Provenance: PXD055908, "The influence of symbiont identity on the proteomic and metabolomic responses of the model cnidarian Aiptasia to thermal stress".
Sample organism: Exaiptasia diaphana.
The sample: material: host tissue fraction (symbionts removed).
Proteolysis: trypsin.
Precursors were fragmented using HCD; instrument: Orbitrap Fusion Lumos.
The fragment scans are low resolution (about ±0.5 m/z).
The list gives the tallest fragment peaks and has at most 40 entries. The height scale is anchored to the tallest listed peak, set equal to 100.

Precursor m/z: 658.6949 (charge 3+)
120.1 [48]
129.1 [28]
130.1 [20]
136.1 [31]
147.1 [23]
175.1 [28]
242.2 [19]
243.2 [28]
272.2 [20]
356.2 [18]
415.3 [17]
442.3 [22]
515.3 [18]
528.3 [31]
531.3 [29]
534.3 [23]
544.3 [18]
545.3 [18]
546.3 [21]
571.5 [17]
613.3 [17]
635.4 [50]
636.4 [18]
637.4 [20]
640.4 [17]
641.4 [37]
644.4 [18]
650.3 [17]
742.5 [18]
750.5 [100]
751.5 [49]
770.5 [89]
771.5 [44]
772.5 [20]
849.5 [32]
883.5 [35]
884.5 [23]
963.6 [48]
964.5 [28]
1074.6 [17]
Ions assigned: 175.1 [y(1)]; 534.3 [y(4)]; 635.4 [y(5)]; 750.5 [y(6)]; 849.5 [y(7)]; 963.6 [y(8)]; 546.3 [y(9)^2+]; 415.3 [b(4)]; 528.3 [b(5)]; 770.5 [b(7)]; 883.5 [b(8)]; 442.3 [b(8)^2+]; 613.3 [b(11)^2+]; 1074.6 [y(9)-17]; 742.5 [a(7)]; 120.1 [Imm-F]; 636.4 [y(5) iso1]; 751.5 [y(6) iso1]; 771.5 [b(7) iso1]; 884.5 [b(8) iso1]; 964.5 [y(8) iso1]
Top hit: IPM(ox)GLEILQNVDTFVIR [confident, 99%]
Molecular formula: C89H148N22O26S | Calculated monoisotopic mass: 1973.0656 Da | Share of listed intensity explained: 64% | Bond coverage: 10 of 16 | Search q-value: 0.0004 | Residues whose order the peaks leave open: I1-G4, E6-I7, F14-I16